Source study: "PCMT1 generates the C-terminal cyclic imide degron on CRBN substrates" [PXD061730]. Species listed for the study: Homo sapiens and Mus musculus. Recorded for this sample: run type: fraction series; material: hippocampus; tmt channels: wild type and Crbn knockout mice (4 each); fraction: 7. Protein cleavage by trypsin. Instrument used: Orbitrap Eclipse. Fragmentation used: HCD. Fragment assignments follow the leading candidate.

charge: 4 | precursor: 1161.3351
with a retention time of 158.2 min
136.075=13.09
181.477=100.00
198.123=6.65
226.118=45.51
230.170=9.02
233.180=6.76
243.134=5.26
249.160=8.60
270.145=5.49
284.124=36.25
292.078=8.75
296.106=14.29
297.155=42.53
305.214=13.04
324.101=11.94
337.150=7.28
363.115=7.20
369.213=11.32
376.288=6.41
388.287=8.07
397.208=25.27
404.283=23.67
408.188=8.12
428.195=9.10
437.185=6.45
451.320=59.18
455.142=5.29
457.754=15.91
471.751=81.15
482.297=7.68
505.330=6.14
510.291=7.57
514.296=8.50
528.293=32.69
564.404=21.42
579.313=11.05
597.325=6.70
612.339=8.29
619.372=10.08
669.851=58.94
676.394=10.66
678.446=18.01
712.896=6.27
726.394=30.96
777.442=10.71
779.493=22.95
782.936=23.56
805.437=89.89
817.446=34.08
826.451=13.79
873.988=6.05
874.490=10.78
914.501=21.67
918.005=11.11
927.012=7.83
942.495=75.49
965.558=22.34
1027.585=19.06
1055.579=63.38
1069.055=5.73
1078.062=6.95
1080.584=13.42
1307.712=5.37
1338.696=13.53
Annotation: y1 451.320, y2 564.404, y3 678.446, y4 779.493, y6 965.558, y7 1080.584, y9 1307.712, b1 404.283, b2 505.330, b3 619.372, b4 676.394, b5 805.437, b6 942.495, b6++ 471.751, b7 1055.579, b7++ 528.293, b9++ 612.339, b10 1338.696, b10++ 669.851, b11++ 726.394, b12++ 782.936, b13++ 826.451, b18++ 1078.062, b13-H2O++ 817.446, b14-H2O++ 873.988, b18-H2O++ 1069.055, a1 376.288, a5 777.442, a6 914.501, a7 1027.585, internal PQ-CO 198.123, internal PQ 226.118, internal IE 243.134, internal PAD 284.124, internal MC[Carbamidomethyl] 292.078, internal C[Carbamidomethyl]Y-CO 296.106, internal PQA 297.155, internal C[Carbamidomethyl]Y 324.101, internal AMC[Carbamidomethyl] 363.115, internal LPAD 397.208, internal PQAM 428.195, internal C[Carbamidomethyl]YI 437.185, internal MC[Carbamidomethyl]Y 455.142, internal PADLI 510.291, internal PADLIS 597.325, imm Y 136.075, cleaved tag 305.214, b14-H2O++ isotope 874.490
Sequences that fit:
1) [TMTpro]-VTNGEHLPADLISLSSSEPQAMC[Carbamidomethyl]YIETSNLDGETNLK[TMTpro] (toss-up)
2) [TMTpro]-VTNGEHLPADLLSLSSSEPQAMC[Carbamidomethyl]YIETSNLDGETNLK[TMTpro] (toss-up)